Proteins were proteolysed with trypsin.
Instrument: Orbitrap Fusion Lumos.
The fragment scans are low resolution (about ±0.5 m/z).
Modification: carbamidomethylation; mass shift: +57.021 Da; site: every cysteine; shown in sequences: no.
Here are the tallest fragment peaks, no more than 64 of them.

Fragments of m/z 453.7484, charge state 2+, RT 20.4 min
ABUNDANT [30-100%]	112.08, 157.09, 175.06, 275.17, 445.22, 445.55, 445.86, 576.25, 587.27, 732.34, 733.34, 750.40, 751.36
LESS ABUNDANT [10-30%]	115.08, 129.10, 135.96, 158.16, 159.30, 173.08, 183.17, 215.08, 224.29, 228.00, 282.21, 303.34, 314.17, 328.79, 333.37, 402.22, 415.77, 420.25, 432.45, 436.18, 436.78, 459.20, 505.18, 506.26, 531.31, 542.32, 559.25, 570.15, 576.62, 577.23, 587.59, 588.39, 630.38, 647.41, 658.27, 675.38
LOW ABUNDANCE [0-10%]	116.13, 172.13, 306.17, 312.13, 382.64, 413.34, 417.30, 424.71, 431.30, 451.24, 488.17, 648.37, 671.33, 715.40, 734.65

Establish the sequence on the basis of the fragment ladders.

Charge 2+ and m/z 453.7484 put the neutral mass of the precursor at 905.482 Da.

y ladder, starting at 19.018 for water plus a proton, read from the C-terminus:
y1 175.06: +156.04 = R
y? 402.22: +227.16 = possibly A + R, or K/Q + V, or L/I + N
y? 459.20: +56.98 = G
y? 587.27: +128.07 = K/Q
y? 750.40: +163.13 = Y
MH+ minus the last y ion: 156.09 = R

For the b series, read from the N-terminus and start from a proton (1.007):
b? 505.18: +504.17 = unidentified residues
b? 576.25: +71.07 = A
b? 675.38: +99.13 = V
b? 732.34: +56.96 = G
Subtract the last b ion from the whole peptide (MH+, less water): 156.14 = R

The match is RYQGAVGR (calculated mass 905.483 Da). These steps cannot tell K from Q.

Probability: 0.99
Peak assignments: 750.40: y7, 175.06: y1, 576.25: b5, 157.09: y1-H2O, 751.36: y7 13C, 587.27: y6, 732.34: b7, 559.25: b5-NH3, 658.27: b6-NH3, 215.08: y2-NH3, 505.18: b4, 459.20: y5, 129.10: a1, 402.22: y4, 420.25: a3, 675.38: b6, 314.17: y3-NH3, 135.96: imm. Y, 488.17: b4-NH3